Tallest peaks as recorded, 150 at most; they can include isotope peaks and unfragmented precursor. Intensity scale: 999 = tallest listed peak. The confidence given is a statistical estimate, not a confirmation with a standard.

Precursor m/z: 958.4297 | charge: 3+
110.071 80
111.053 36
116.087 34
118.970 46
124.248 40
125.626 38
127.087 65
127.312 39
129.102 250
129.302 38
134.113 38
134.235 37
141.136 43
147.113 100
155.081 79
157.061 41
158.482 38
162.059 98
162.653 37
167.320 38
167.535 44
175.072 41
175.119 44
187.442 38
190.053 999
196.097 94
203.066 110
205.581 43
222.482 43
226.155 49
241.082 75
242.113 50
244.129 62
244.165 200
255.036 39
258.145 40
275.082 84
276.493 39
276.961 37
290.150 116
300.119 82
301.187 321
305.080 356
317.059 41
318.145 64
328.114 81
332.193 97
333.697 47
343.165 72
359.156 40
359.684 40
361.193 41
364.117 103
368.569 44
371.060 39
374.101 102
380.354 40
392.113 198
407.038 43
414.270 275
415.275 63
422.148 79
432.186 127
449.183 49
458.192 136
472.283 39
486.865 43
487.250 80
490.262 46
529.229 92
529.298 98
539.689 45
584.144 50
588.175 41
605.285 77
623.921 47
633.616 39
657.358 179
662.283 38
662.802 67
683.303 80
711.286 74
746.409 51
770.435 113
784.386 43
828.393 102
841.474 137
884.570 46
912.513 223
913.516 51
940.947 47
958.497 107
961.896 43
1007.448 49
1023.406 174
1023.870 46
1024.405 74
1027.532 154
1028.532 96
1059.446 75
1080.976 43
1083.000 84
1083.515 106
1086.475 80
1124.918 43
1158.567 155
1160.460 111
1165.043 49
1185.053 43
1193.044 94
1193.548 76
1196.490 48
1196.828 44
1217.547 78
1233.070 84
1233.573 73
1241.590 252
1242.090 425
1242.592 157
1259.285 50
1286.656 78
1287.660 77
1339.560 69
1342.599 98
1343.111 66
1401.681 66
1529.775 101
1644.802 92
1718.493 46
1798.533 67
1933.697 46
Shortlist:
- [+42.0106]-M[+15.9949]DSPGYNC[+57.0215]FVDKDKMDAAIQDLGPK 0.99
Modifications: acetylation on the N-terminus, oxidation on M1 and carbamidomethylation on C8; Chemical formula: C122H189N31O43S3; Calculated mass: 2872.2718 Da; Precursor mass error: -1.6 ppm; Backbone bonds with an ion: 20 of 24; Protein match: TBC1 domain family member 24 (TBC1D24, Q9ULP9); Neutral mass: 2872.267 Da
Identified fragments:
* 147.113 = y1+
* 244.165 = y2+
* 301.187 = y3+
* 414.270 = y4+
* 529.298 = y5+
* 657.358 = y6+
* 770.435 = y7+
* 841.474 = y8+
* 912.513 = y9+
* 1027.532 = y10+
* 1158.567 = y11+
* 1286.656 = y12+
* 1401.681 = y13+
* 1529.775 = y14+
* 1644.802 = y15+
* 1083.000 = y19++
* 1193.044 = y21++
* 1241.590 = y22++
* 1342.599 = y24++
* 190.053 = b1+
* 305.080 = b2+
* 392.113 = b3+
* 129.102 = y1-H2O+
* 226.155 = y2-H2O+
* 1233.070 = y22-NH3++
* 241.082 = b2-CH4SO+
* 328.114 = b3-CH4SO+
* 374.101 = b3-H2O+
* 162.059 = a1+
* 364.117 = a3+
* 127.087 = int(PG-CO)
* 155.081 = int(PG)
* 175.072 = int(DS-CO)
* 203.066 = int(DS)
* 242.113 = int(SPG)
* 244.129 = int(DK)
* 275.082 = int(NC[+57.0215])
* 300.119 = int(DSP)
* 318.145 = int(PGY)
* 359.156 = int(DKD)
* 422.148 = int(NC[+57.0215]F)
* 432.186 = int(PGYN)
* 487.250 = int(DKDK)
* 490.262 = int(FVDK)
* 415.275 = y4+ isotope
* 913.516 = y9+ isotope
* 1028.532 = y10+ isotope
* 1193.548 = y21++ isotope
* 1233.573 = y22-NH3++ isotope
* 1242.090 = y22++ isotope
* 1242.592 = y22++ 2nd isotope
* 1287.660 = y12+ isotope
* 1343.111 = y24++ isotope

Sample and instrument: The biological source of the sample is Homo sapiens. Sample conditions: clinical group: histologically normal; time: adult; material: testis; extract: basic reversed-phase peptide fractionation; method: basic reversed-phase fractionation, LTQ Orbitrap Elite; fraction: 14. The sample was digested using trypsin. The fragmentation method was HCD.